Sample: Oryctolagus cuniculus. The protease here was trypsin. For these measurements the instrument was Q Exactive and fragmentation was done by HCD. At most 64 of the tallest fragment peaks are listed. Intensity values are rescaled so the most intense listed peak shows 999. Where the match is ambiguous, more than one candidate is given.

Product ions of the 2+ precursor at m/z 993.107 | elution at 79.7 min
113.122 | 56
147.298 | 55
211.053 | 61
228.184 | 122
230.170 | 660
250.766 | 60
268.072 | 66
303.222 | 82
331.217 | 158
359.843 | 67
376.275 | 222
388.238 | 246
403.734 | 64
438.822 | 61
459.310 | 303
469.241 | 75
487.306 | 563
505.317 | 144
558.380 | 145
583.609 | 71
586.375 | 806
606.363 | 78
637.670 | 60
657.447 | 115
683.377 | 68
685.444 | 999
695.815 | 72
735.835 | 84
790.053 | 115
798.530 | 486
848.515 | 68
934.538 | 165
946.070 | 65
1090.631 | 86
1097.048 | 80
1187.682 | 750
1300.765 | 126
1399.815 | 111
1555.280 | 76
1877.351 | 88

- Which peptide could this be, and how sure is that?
  [TMT6plex]-TGVVVIPGVSQLTEK[TMT6plex]
Conf.: 0.99

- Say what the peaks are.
  685.444 (b(5)) | 586.375 (b(4)) | 1187.682 (y(9)) | 230.170 (cleaved tag) | 487.306 (b(3)) | 798.530 (b(6)) | 459.310 (a(3)) | 388.238 (b(2)) | 376.275 (y(1)) | 934.538 (y(6)) | 331.217 (b(1)) | 558.380 (a(4)) | 505.317 (y(2)) | 1300.765 (y(10)) | 657.447 (a(5)) | 1090.631 (y(8)) | 303.222 (a(1)) | 606.363 (y(3)) | 469.241 (int(PGVSQ))

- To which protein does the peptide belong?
  medium-chain acyl-CoA ligase (ACSM5, G1SPY9), residues 138 to 152.

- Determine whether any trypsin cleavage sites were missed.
  No.